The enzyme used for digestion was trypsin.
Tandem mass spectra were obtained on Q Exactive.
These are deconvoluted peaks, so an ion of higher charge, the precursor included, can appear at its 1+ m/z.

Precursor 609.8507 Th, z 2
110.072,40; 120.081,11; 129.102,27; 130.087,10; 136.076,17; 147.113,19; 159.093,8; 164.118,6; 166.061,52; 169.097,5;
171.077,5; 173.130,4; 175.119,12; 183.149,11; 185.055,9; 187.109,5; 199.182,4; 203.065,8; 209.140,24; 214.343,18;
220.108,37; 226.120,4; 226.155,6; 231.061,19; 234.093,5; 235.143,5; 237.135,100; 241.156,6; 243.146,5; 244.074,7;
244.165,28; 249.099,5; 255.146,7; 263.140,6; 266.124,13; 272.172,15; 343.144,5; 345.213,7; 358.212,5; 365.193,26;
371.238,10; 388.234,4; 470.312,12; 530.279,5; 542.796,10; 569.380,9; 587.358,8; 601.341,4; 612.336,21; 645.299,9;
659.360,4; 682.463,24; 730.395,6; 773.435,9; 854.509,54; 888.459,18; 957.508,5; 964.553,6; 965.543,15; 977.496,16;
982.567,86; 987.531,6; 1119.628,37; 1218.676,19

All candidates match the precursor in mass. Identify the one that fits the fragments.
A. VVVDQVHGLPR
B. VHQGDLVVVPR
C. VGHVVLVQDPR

B, which is VHQGDLVVVPR.

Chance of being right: 99%
Matched peaks: 110.072 immonium H; 175.119 y1; 209.140 a2; 237.135 b2; 255.146 y2-17; 266.124 int. HQ; 272.172 y2; 365.193 b3; 371.238 y3; 470.312 y4; 569.380 y5; 601.341 prec-17^2; 682.463 y6; 854.509 y8; 964.553 y9-18; 965.543 y9-17; 982.567 y9; 1119.628 y10